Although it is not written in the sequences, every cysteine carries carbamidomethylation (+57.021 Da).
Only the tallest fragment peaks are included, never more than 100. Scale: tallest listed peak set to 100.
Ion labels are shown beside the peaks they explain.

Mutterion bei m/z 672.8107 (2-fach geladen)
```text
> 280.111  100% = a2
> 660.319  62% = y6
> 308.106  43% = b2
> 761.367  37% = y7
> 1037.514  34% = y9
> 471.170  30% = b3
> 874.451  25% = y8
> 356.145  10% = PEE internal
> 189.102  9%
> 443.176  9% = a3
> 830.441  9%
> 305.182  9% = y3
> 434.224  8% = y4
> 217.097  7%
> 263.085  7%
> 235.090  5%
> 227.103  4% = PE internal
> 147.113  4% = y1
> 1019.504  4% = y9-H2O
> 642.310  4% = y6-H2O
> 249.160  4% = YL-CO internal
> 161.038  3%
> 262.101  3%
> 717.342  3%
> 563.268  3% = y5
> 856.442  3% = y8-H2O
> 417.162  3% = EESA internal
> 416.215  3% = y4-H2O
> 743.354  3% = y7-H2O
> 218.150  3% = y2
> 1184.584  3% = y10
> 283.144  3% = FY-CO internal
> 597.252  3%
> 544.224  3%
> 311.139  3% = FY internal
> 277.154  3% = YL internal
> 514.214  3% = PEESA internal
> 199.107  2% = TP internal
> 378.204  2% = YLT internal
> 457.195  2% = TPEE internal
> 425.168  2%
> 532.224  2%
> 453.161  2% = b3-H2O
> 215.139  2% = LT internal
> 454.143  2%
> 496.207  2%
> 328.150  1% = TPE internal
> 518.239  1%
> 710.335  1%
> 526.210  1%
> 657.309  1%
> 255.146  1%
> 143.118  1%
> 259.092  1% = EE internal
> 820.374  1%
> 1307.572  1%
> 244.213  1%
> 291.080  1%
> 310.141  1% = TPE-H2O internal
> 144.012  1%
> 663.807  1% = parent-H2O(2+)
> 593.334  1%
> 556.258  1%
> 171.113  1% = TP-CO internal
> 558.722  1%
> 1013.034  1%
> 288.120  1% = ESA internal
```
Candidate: CFYLTPEESAK
Assignment confidence: high, 99%
Chemical formula: C60H89N13O20S
Theoretical neutral mass: 1343.6068 Da
Error: +0.1 ppm
Bonds covered: 10 of 10
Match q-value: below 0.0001
From protein: pyruvate dehydrogenase (NADP(+)) (EHI_051060, C4LTX6)
Location: 700-710
Organism: Entamoeba histolytica
Precursor neutral mass: 1343.607 Da

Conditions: The sample analysed here came from Entamoeba histolytica HM-1:IMSS. Sample conditions: strain: HM-1:IMSS; material: trophozoites; genotype: HA-EhRacM overexpression; treatment: DSP crosslinking; medium: BIS medium; extract: anti-HA co-immunoprecipitation eluate. The peptides come from proteins digested with trypsin. Recorded on Orbitrap Fusion Lumos.